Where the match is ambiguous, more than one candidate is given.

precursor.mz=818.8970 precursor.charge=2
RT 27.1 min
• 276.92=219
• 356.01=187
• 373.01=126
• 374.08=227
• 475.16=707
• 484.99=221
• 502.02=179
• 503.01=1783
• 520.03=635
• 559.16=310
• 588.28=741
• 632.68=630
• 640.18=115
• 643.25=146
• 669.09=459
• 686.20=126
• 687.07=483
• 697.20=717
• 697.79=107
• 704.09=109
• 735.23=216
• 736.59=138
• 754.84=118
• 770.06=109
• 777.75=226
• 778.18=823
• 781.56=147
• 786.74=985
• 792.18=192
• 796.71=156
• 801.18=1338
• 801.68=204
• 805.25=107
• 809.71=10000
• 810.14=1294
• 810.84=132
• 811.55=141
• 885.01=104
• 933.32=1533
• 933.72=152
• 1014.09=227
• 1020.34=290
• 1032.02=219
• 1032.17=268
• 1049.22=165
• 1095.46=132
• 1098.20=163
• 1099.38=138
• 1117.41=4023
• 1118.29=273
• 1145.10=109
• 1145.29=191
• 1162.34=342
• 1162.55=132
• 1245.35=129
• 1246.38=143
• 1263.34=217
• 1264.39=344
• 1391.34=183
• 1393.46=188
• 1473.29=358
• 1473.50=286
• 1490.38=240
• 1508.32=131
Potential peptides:
  QDEM[+15.9949]PSPTFLTQVK 99%
Modifications: oxidation on M4; Chemical formula: C71H113N17O25S; Monoisotopic mass: 1635.7814 Da; Explained intensity: 73%; Cleavages seen: 11 of 13; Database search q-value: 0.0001; Protein match: Apolipoprotein C-II (APOC2, P02655); Observed mass: 1635.779 Da; Specificity: one end was not made by the enzyme; Order not shown by the fragments: Q1-D2, Q12-V13
Labelled peaks:
precursor-H2O++	809.71
y10	1117.41
b4-NH3	503.01
y8	933.32
b7	801.18
y5	588.28
y12++	697.20
y4	475.16
b4	520.03
y11++	632.68
b6-NH3	687.07
y11	1264.39
b10	1162.34
y10++	559.16
y9	1020.34
b13-NH3	1473.50
y10 isotope	1118.29
b9-NH3	1032.17
b13	1490.38
y3	374.08
b11	1263.34
y6	735.23
b9	1049.22

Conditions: Organism: Homo sapiens. Digestion: trypsin. The peptide ions were fragmented by CID; the mass spectrometer was LTQ Orbitrap Velos. Fragments were measured at unit resolution, so match them within 0.5 m/z.